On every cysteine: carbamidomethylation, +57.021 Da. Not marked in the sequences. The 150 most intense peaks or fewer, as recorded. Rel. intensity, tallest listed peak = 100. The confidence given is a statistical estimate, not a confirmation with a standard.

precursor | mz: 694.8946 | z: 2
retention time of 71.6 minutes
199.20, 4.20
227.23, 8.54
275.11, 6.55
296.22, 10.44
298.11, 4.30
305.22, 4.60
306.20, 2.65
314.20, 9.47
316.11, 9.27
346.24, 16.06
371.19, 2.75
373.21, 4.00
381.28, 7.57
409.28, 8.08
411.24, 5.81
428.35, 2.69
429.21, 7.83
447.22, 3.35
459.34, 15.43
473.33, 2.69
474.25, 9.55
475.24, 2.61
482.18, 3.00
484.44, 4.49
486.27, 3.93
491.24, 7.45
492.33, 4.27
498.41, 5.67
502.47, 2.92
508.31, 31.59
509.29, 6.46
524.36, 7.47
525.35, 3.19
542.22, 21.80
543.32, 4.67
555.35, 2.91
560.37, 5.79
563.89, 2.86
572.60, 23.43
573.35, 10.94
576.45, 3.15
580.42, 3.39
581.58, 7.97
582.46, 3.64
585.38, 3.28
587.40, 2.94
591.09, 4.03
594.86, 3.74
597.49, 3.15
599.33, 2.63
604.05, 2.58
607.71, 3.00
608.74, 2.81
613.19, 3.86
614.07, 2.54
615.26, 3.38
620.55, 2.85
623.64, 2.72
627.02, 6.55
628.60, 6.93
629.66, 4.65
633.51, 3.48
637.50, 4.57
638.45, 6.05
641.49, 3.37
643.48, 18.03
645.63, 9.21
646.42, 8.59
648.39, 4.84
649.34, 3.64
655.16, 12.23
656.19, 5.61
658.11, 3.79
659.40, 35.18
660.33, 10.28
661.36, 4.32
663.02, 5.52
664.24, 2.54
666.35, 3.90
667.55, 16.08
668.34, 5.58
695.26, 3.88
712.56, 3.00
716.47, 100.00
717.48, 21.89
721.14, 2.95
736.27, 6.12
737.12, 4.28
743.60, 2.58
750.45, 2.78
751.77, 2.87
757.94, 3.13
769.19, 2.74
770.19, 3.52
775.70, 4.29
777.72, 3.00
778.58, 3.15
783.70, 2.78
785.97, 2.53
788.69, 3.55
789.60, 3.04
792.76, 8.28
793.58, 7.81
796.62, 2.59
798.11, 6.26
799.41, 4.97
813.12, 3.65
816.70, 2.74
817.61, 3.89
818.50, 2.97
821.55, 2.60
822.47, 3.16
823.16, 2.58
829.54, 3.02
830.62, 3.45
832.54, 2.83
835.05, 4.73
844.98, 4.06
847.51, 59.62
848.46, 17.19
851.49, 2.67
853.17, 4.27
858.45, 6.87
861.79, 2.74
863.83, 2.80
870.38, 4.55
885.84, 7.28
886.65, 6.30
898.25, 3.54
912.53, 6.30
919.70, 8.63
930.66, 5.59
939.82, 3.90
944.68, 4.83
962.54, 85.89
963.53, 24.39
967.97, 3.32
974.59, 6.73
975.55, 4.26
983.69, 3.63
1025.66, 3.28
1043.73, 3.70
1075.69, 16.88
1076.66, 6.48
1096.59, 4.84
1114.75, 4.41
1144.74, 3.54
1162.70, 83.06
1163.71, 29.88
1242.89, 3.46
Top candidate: LLSLDM(ox)GALIAGAK (99%)
Monoisotopic mass: 1387.7745 Da; Precursor error: +0.1 ppm; Explained intensity: 38%; Bond coverage: 8 of 13; Observed mass: 1387.775 Da
Explained peaks:
  346.24 y4
  459.34 y5
  643.48 y7
  847.51 y9
  962.54 y10
  1075.69 y11
  1162.70 y12
  227.23 b2
  314.20 b3
  542.22 b5
  1114.75 b11
  555.35 y6-NH3
  296.22 b3-H2O
  409.28 b4-H2O
  524.36 b5-H2O
  799.41 b8-H2O
  912.53 b9-H2O
  1025.66 b10-H2O
  199.20 a2
  525.35 b5-H2O isotope
  543.32 b5 isotope
  848.46 y9 isotope
  963.53 y10 isotope
  1076.66 y11 isotope
  1163.71 y12 isotope

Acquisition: Enzyme used for proteolysis: trypsin. Fragment masses are of low resolution, good to about 0.5 m/z.